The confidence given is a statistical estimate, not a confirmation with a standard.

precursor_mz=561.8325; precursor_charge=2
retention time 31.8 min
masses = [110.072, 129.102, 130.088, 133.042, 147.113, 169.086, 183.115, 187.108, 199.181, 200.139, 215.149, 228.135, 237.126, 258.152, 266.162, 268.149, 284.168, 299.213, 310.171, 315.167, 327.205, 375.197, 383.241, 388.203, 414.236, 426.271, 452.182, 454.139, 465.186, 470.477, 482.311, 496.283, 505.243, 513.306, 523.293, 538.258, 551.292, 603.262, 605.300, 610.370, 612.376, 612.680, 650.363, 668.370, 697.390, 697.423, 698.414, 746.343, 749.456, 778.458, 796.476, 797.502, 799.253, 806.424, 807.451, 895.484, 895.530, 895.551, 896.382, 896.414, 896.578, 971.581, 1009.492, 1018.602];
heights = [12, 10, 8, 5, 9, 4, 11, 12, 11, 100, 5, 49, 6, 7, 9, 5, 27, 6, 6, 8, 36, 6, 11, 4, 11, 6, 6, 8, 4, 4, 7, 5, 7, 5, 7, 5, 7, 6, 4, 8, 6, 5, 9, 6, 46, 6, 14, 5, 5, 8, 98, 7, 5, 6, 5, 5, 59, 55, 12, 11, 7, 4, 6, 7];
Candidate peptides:
1. NLVVSQVVHK [99%]
Modified residues: none
Formula: C50H87N15O14
Mass error: -4.7 ppm
Backbone bonds with an ion: 8 of 9
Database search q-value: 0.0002
Measured neutral mass: 1121.650 Da
Peak labels: Imm-H 110.072 | y1-H2O 129.102 | y1-NH3 130.088 | y1 147.113 | int VS 187.108 | a2 200.139 | b2 228.135 | y2-H2O 266.162 | y2 284.168 | a3 299.213 | b3-NH3 310.171 | int VSQ 315.167 | b3 327.205 | y3 383.241 | int VVSQ 414.236 | b4 426.271 | y4 482.311 | b5-NH3 496.283 | b5 513.306 | y5 610.370 | y6 697.390 | y7-H2O 778.458 | y7 796.476 | y8 895.530

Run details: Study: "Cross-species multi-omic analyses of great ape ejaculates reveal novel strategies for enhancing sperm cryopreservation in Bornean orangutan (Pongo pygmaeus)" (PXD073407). Species listed for the study: Pan troglodytes and Pongo pygmaeus. The sample: material: seminal plasma. Digested with trypsin. The instrument in this experiment was Orbitrap Fusion.